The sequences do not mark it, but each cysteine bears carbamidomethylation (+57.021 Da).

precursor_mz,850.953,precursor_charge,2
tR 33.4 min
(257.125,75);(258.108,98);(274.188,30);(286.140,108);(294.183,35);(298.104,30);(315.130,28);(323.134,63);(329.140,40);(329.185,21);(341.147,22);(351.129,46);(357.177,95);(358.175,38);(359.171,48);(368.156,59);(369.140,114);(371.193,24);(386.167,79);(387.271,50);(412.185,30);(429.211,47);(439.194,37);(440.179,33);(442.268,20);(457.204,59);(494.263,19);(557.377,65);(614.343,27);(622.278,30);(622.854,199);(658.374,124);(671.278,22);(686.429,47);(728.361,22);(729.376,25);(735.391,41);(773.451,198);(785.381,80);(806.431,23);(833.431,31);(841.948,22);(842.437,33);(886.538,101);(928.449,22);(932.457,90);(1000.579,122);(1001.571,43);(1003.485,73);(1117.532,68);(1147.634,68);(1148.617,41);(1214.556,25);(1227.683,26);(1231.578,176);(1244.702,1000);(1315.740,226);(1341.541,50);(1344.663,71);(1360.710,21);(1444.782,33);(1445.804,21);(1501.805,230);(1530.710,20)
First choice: AQGEAPFNLSEGLLVR
Confidence: almost certain, 99%
Could also be: none in contention
Modifications: none
Elemental formula: C75H121N21O24
Calculated monoisotopic mass: 1699.8893 Da
Share of listed intensity explained: 67%
Source protein: Non-ribosomal peptide synthase (MXAN_4532, Q1D3S3)
Precursor neutral mass: 1699.891 Da
Explained peaks: b3+ = 257.13 | GEA internal = 258.11 | y2+ = 274.19 | QGE internal = 315.13 | a4+ = 358.18 | PFN internal = 359.17 | b4-H2O+ = 368.16 | b4-NH3+ = 369.14 | b4+ = 386.17 | y3+ = 387.27 | a5+ = 429.21 | b5-H2O+ = 439.19 | b5-NH3+ = 440.18 | b5+ = 457.20 | y5+ = 557.38 | y11-NH3++ = 614.34 | y11++ = 622.85 | y12++ = 658.37 | y7+ = 773.45 | y15-H2O++ = 806.43 | precursor-H2O++ = 841.95 | precursor-NH3++ = 842.44 | y8+ = 886.54 | b9+ = 928.45 | y9+ = 1000.58 | y11-NH3+ = 1227.68 | y11+ = 1244.70 | y12+ = 1315.74 | y13+ = 1444.78 | y14+ = 1501.81

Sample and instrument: The origin of the sample is Myxococcus xanthus DK 1622. Cleavage enzyme: trypsin. Which instrument and fragmentation? Orbitrap Exploris 480 and HCD.